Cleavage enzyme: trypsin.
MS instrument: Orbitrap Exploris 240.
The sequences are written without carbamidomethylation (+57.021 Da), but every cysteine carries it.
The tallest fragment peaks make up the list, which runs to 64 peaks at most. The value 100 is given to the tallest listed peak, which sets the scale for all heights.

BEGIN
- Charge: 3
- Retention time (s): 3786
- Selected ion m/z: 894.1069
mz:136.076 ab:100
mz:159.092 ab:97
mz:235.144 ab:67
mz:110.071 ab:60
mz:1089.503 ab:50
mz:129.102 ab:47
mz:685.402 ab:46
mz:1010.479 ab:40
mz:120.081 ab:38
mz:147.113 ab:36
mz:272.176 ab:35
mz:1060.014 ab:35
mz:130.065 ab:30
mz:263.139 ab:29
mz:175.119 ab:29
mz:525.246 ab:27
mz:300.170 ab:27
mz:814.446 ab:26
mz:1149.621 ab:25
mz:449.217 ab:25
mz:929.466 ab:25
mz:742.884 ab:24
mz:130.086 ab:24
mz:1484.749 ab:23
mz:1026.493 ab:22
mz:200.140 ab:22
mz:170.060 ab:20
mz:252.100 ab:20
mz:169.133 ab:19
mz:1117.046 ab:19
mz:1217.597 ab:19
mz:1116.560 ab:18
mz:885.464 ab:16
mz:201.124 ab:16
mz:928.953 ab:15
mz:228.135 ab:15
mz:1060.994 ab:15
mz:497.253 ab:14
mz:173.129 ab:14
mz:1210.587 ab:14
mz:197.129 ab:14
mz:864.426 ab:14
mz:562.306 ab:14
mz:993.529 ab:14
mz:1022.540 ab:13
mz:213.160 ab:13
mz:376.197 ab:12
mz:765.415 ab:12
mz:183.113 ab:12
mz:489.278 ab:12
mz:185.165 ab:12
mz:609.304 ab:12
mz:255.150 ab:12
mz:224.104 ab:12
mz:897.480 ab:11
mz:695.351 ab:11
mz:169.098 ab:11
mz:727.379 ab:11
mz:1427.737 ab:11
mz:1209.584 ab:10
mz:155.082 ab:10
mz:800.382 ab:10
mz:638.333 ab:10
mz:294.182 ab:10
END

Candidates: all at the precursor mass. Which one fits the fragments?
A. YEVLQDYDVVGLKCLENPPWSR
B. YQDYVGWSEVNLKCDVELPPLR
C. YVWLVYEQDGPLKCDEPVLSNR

(C)
Matched b and y fragment ions: 3 for A, 1 for B and 21 for C.

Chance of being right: 99%
Assignments:
- immonium Y, 136.076
- int. GP, 155.082
- immonium W, 159.092
- int. PV-CO, 169.133
- int. LS-CO, 173.129
- y1, 175.119
- int. LS-H2O, 183.113
- int. LV-CO, 185.165
- int. PV, 197.129
- int. LS, 201.124
- int. LV, 213.160
- a2, 235.144
- b2, 263.139
- int. WL-CO, 272.176
- int. WL, 300.170
- y3, 376.197
- b3, 449.217
- y4, 489.278
- b4, 562.306
- y10^2+, 609.304
- y6, 685.402
- y13^2+, 742.884
- y7, 814.446
- y15^2+, 864.426
- y16^2+, 928.953
- y8, 929.466
- y17^2+, 1010.479
- y18^2+, 1060.014
- y9, 1089.503
- y19^2+, 1116.560
- y20^2+, 1209.584
- y10, 1217.597
- y12, 1427.737
- y13, 1484.749